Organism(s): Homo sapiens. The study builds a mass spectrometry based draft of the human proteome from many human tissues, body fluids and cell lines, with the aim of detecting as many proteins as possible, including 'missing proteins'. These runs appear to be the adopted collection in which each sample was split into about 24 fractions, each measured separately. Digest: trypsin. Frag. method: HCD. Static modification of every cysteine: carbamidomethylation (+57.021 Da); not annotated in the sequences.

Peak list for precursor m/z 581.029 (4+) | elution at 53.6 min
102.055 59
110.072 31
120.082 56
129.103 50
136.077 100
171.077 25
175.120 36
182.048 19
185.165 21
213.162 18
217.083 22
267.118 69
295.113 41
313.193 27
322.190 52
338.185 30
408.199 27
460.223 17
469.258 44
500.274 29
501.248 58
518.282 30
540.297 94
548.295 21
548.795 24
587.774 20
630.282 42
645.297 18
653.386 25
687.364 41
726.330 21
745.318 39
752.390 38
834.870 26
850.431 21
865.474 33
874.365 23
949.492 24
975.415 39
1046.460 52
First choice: ALHFAISEYNKATEDEYYR as its M+1 isotope - probable
Modified residues: none
Theoretical neutral mass: 2319.0808 Da
Intensity explained: 55%
Peaks accounted for: 102.055 [immonium E]; 110.072 [immonium H]; 120.082 [immonium F]; 136.077 [immonium Y]; 175.120 [y1]; 217.083 [internal SE]; 322.190 [b3]; 338.185 [y2]; 469.258 [b4]; 501.248 [y3]; 540.297 [b5]; 587.774 [y9^2+]; 653.386 [b6]; 726.330 [y11^2+]; 745.318 [y5]; 874.365 [y6]; 975.415 [y7]; 1046.460 [y8]